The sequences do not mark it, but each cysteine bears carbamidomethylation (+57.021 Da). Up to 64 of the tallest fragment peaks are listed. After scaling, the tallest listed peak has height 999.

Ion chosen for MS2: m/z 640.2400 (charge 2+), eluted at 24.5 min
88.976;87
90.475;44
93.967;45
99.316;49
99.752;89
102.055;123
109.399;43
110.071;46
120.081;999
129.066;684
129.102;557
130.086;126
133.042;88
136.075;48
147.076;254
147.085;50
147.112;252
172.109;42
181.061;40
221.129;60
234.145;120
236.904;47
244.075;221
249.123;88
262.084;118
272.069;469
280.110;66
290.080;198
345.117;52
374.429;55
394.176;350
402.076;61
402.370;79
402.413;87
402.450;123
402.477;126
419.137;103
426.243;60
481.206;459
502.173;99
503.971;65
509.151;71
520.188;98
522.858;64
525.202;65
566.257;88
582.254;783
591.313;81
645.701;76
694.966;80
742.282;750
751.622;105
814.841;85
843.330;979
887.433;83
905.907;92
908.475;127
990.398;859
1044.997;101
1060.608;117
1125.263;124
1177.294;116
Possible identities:
- ECFTCTSCSK	0.99
Mods: only the fixed ones
Formula: C49H78N14O20S3
Monoisotopic mass: 1278.4679 Da
Share of listed intensity explained: 65%
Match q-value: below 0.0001
Residues the ladder does not order: E1-C2
Peak labels:
ion	m/z
imm(F)	120.081
y7	843.330
y8	990.398
y5	582.254
y6	742.282
y1-H2O	129.102
b2-H2O	272.069
y4	481.206
y3	394.176
y1	147.112
b2	290.080
y1-NH3	130.086
a1	102.055
y2	234.145
a2	262.084
b3-H2O	419.137
b4-H2O	520.188
imm(C(cam))	133.042
FT internal	249.123
CTSC internal	509.151
FT-CO internal	221.129

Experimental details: Origin (species): Schistosoma mansoni. Sample conditions: material: esophageal fragment of adult worm; time: adult, 45 days after mouse infection. Digestion was done with trypsin. For these measurements the instrument was Q Exactive HF.